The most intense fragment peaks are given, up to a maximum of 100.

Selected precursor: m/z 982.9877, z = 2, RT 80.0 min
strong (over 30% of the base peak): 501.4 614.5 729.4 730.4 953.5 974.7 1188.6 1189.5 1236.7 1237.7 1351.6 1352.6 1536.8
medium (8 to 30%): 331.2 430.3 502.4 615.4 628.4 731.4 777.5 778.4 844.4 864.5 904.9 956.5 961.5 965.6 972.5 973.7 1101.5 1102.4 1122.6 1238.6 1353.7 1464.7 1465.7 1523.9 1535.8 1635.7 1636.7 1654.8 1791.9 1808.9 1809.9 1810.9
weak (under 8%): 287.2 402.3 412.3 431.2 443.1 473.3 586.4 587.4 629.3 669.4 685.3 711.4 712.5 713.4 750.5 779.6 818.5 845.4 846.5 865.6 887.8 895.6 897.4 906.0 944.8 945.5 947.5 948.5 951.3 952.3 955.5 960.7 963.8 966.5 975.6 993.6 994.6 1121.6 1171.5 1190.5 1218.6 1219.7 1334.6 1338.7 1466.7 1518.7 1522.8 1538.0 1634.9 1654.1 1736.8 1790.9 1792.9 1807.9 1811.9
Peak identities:
mz,ion
331.2,b1
402.3,a2
412.3,b2-H2O
430.3,b2
431.2,b2 iso1
443.1,y3
473.3,a3
501.4,b3
502.4,b3 iso1
614.5,b4
615.4,b4 iso1
628.4,y5
629.3,y5 iso1
711.4,y6-H2O
712.5,y6-NH3
713.4,y6-NH3 iso1
729.4,y6
730.4,y6 iso1
777.5,b5
844.4,y7
845.4,y7 iso1
864.5,b6
865.6,b6 iso1
955.5,y8-NH3
965.6,a7
972.5,y8
993.6,b7
1101.5,y9
1121.6,b8
1171.5,y10-NH3
1188.6,y10
1189.5,y10 iso1
1218.6,b9-H2O
1219.7,b9-NH3
1236.7,b9
1334.6,y11-NH3
1351.6,y11
1464.7,y12
1518.7,y13-NH3
1522.8,b12
1535.8,y13
1634.9,y14
1635.7,b13-H2O
1636.7,b13-H2O iso1
1790.9,b14
Call: [TMT6plex]-TVAIYSEQDTGQMHR
Confidence: 99%
Monoisotopic mass: 1963.9625 Da; Precursor error: -0.8 ppm; Share of listed intensity explained: 55%; Cleavages seen: 12 of 14; Source protein: Pyruvate carboxylase, mitochondrial (PC, P11498); Position in protein: 63-77; Species: Homo sapiens; Observed mass: 1963.961 Da

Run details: The sample was prepared from Homo sapiens. Proteolysis: trypsin. Spectra were recorded on Orbitrap Fusion using CID fragmentation. The fragment scans are low resolution (about ±0.5 m/z).